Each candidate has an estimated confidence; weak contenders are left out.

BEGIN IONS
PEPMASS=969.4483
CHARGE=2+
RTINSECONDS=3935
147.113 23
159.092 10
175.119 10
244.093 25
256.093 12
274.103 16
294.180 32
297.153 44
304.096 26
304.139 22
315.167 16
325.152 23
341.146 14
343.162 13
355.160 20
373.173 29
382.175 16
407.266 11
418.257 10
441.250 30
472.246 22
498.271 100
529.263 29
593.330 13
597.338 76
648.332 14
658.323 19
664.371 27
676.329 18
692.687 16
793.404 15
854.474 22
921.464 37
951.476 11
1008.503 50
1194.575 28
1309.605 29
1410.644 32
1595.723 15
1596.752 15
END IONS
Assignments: y1 = 147.113 | y3 = 407.266 | y5 = 593.330 | y6 = 664.371 | y7 = 793.404 | y9 = 921.464 | y10 = 1008.503 | y11 = 1194.575 | y12 = 1309.605 | y13 = 1410.644 | y15 = 1595.723 | b3 = 244.093 | b4 = 343.162 | b4-H2O = 325.152 | b5-H2O = 382.175 | a4 = 315.167 | W immonium = 159.092
Plausible peptides: {"EGGVGQTDWSGAEAGEFLK": "99%"}
Elemental formula: C84H124N22O31 | Precursor error: +0.9 ppm | Cleavages seen: 12 of 18 | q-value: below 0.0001 | Taxon: Bos taurus | Neutral mass: 1936.882 Da | Order not fixed by the main ion series: E1-G3, G5-Q6, G11-A12, G15-E16, F17-L18

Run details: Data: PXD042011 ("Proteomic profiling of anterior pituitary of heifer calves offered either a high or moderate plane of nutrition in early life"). The sample was sourced from Bos taurus. Sample details: material: anterior pituitary; time: 21 weeks of age. Cleaved with trypsin. For these measurements the instrument was Q Exactive HF and fragmentation was done by HCD.